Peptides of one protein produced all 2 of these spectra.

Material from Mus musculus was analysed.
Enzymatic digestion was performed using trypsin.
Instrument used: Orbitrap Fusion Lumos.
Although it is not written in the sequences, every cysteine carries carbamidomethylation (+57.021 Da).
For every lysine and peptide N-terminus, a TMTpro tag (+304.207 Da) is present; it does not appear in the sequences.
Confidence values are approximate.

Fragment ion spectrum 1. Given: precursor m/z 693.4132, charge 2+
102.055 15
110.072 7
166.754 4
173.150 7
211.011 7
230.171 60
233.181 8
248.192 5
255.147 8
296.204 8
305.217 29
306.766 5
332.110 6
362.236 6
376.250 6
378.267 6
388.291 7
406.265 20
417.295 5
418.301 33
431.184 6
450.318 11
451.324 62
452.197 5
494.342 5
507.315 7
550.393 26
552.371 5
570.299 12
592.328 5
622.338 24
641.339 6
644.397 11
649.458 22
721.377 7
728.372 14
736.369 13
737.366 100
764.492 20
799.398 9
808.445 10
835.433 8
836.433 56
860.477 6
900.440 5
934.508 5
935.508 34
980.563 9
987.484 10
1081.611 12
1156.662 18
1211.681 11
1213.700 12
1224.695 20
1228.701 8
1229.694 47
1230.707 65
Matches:
  TTDDVVK	firm, 99%
Assignments: tag ion (305.217) | TDD internal (332.110) | a(1) (378.267) | b(1) (406.265) | y(1) (451.324) | b(2) (507.315) | y(2) (550.393) | b(3) (622.338) | y(3) (649.458) | b(4) (737.366) | y(4) (764.492) | a(5) (808.445) | b(5) (836.433) | b(6) (935.508) | y(6) (980.563)

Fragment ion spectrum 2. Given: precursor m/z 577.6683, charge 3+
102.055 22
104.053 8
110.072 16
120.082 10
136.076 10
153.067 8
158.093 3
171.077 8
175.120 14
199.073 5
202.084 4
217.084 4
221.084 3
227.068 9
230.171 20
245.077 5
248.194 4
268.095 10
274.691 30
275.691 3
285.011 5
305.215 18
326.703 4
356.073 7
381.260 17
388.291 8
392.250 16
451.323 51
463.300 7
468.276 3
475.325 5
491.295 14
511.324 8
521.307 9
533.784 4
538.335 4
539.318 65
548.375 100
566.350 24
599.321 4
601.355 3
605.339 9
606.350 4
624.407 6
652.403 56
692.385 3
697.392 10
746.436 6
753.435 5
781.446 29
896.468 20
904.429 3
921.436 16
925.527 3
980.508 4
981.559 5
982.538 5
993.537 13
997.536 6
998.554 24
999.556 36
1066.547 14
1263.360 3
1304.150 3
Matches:
  SFLEDTSVPK	firm, 99%
Assignments: Imm-E (102.055) | Imm-F (120.082) | DT-H2O internal (199.073) | DT internal (217.084) | ED-H2O internal (227.068) | ED internal (245.077) | y(2)^2+ (274.691) | tag ion (305.215) | b(1) (392.250) | y(1) (451.323) | a(2) (511.324) | b(2)-H2O (521.307) | b(2) (539.318) | y(2) (548.375) | a(3) (624.407) | b(3) (652.403) | b(4) (781.446) | b(5) (896.468) | b(7)-H2O (1066.547)

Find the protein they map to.
Rab-like protein 6 (Rabl6, Q5U3K5).

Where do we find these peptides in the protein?
TTDDVVK (89-95), SFLEDTSVPK (414-423).

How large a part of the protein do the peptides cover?
Sequence coverage is 2% (17 of 725 residues).